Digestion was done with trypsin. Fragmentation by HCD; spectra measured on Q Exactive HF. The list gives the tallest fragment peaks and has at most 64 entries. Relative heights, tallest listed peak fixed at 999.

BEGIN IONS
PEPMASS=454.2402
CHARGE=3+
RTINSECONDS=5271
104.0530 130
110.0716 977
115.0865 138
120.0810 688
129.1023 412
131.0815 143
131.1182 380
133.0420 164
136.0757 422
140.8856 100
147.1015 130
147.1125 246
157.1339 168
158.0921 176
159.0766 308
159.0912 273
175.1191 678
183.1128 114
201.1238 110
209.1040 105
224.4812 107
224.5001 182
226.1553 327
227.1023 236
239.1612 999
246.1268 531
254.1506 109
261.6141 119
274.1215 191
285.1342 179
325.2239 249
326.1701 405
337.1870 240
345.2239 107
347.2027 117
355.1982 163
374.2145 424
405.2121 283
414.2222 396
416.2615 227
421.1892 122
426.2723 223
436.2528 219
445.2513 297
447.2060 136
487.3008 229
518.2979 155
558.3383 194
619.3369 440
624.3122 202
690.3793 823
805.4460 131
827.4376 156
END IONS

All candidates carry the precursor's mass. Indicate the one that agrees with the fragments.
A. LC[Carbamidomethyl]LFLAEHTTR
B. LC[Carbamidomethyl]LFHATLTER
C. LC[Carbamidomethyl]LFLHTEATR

LC[Carbamidomethyl]LFHATLTER, listed as B. How many b and y ions does each candidate match? 5 for A, 9 for B and 6 for C.

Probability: 0.99
Matched peaks:
- 175.1191: y1
- 405.2121: y3
- 518.2979: y4
- 619.3369: y5
- 690.3793: y6
- 827.4376: y7
- 414.2222: y7(2+)
- 624.3122: y10(2+)
- 274.1215: b2
- 158.0921: y1-17
- 246.1268: a2
- 421.1892: int(C[Carbamidomethyl]LF)
- 110.0716: Imm-H
- 120.0810: Imm-F
- 133.0420: Imm-C(cam)